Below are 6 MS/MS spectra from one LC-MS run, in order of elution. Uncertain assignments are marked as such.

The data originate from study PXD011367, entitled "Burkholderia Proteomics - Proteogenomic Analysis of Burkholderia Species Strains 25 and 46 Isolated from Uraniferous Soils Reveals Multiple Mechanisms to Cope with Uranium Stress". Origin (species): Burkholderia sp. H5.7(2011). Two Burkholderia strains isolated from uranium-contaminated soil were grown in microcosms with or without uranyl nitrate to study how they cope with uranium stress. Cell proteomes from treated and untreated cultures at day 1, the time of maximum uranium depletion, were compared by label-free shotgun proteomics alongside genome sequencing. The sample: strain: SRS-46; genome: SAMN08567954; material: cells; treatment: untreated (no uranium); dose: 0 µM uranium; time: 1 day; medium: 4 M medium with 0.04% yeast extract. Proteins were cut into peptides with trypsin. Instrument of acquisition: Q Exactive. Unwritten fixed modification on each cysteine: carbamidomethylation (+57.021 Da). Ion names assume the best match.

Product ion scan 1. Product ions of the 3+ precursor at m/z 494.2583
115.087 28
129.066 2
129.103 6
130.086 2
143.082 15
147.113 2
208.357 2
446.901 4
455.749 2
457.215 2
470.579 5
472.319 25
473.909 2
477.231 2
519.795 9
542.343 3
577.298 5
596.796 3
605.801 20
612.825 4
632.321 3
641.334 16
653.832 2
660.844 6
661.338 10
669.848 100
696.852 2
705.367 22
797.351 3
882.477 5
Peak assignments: 115.087 a2; 129.066 internal-AG; 129.103 y1-H2O; 130.086 y1-NH3; 143.082 b2; 147.113 y1; 446.901 y12 3+; 470.579 y13 3+; 612.825 y10 2+; 641.334 y11 2+; 660.844 y12-H2O 2+; 661.338 y12-NH3 2+; 669.848 y12 2+; 696.852 y13-NH3 2+; 705.367 y13 2+
Peptide candidates: {"AAGGNVASM[+15.9949]IFWLK": 0.75}

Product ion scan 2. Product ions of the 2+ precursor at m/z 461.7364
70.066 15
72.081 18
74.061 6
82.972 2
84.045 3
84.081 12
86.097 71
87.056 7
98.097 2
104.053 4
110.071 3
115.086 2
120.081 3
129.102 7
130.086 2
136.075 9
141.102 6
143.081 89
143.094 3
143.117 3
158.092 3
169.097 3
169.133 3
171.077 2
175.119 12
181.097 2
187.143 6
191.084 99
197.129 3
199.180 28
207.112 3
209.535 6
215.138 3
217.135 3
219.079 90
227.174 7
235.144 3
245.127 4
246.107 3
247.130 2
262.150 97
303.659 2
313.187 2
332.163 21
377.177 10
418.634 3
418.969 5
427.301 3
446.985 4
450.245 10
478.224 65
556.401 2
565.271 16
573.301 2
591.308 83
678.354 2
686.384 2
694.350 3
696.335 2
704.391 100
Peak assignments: none made
Peptide candidates: unassigned

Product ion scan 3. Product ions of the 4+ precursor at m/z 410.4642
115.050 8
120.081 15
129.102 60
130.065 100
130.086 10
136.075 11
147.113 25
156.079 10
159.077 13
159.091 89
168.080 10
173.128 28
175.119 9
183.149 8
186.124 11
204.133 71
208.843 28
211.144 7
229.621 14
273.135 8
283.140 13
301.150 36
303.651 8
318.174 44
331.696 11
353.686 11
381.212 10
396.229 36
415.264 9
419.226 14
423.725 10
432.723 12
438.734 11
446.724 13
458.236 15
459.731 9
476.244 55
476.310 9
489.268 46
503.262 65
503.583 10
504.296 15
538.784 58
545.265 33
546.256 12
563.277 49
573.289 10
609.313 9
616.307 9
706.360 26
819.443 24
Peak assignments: none made
Peptide candidates: none found

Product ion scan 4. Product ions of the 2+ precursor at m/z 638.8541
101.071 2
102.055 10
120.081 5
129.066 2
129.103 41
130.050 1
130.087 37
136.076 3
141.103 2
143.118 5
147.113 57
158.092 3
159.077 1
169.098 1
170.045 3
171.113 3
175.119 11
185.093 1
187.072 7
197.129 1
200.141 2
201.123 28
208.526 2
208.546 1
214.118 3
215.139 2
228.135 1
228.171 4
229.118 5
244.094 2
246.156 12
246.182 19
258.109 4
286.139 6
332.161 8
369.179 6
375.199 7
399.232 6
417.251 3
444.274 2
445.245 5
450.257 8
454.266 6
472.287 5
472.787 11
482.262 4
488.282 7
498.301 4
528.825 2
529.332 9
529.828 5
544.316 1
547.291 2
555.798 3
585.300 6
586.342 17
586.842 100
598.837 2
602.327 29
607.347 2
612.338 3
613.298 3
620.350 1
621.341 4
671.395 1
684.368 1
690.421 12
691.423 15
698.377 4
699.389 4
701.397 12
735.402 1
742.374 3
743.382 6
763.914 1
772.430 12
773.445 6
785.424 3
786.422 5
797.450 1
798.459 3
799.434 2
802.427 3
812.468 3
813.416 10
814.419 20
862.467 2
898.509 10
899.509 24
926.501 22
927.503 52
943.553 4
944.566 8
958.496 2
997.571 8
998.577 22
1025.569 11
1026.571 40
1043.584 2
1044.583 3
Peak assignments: none made
Peptide candidates: no peptide assigned
Several fragments fit a peptide of similar m/z: RIEVGKENTTIIDGAGEAVNIEAR (4+, m/z 639.59): 175.119 y1; 246.156 y2; 375.199 y3; 399.232 b3; 488.282 y4; 498.301 b4; 602.327 y5; 701.397 y6; 772.430 y7; 812.468 b7; 926.501 b8; 958.496 y9

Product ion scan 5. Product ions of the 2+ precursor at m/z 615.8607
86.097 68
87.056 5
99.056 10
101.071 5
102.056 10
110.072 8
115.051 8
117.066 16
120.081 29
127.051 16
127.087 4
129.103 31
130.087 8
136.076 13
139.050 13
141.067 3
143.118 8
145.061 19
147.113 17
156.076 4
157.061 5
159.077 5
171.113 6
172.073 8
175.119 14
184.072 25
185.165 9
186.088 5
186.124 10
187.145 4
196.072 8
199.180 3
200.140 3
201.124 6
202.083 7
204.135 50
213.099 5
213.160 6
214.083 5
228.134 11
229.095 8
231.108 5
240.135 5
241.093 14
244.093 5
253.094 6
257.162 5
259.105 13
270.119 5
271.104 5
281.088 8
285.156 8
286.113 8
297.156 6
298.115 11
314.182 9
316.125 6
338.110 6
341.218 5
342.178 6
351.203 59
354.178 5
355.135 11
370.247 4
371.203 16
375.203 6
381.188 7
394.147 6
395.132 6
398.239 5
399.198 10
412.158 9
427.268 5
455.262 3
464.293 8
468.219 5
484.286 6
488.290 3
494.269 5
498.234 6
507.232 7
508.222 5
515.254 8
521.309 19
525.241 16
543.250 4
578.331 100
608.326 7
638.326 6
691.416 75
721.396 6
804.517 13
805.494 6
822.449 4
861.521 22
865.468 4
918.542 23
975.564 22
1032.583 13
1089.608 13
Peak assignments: none made
Peptide candidates: unidentified

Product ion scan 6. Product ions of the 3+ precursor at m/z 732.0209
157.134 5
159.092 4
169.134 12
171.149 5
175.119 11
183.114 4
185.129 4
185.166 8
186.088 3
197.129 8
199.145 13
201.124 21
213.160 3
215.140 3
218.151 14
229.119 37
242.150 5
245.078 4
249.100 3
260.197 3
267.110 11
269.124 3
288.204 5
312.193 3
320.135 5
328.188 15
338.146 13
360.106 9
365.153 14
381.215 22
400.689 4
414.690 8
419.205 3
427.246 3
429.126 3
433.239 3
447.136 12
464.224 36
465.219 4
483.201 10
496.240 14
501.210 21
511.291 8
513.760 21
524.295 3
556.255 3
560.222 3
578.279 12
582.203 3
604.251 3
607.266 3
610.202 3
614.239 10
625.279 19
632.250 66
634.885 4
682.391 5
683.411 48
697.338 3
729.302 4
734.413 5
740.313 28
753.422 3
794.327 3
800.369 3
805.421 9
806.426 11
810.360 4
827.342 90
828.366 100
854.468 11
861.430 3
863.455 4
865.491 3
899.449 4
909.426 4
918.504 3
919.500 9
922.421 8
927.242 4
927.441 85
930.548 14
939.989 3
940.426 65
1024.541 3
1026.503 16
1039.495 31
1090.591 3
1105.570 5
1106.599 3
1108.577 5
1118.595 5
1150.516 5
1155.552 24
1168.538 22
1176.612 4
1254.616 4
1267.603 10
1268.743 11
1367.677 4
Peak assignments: 169.134 internal-PV-CO; 171.149 internal-VV-CO; 185.166 internal-VL-CO; 197.129 internal-PV; 199.145 internal-VV; 201.124 y2-NH3; 213.160 internal-VL; 218.151 y2; 229.119 internal-VE; 245.078 internal-DE; 249.100 b2-H2O; 267.110 b2; 320.135 b3-H2O; 328.188 internal-VVE; 338.146 b3; 360.106 internal-DED; 365.153 b6 2+; 381.215 y3; 414.690 b7 2+; 447.136 internal-SDED; 464.224 b8 2+; 483.201 b4-H2O; 496.240 y4; 501.210 b4; 513.760 b9 2+; 578.279 b10 2+; 604.251 a5; 607.266 y5-H2O; 614.239 b5-H2O; 625.279 y5; 632.250 b5; 729.302 b6; 740.313 y6; 810.360 b7-H2O; 827.342 y7; 828.366 b7; 899.449 a8; 909.426 b8-H2O; 922.421 y8-H2O; 927.441 b8; 940.426 y8; 1026.503 b9; 1039.495 y9; 1150.516 y10-H2O; 1155.552 b10; 1168.538 y10; 1254.616 b11; 1267.603 y11
Peptide candidates: {"EHAYMPVVVEVLSDEDYAK": 0.98}
Elemental formula: C98H148N22O33S | Calculated monoisotopic mass: 2193.0300 Da | Mass error: +5.0 ppm | Bonds covered: 16 of 18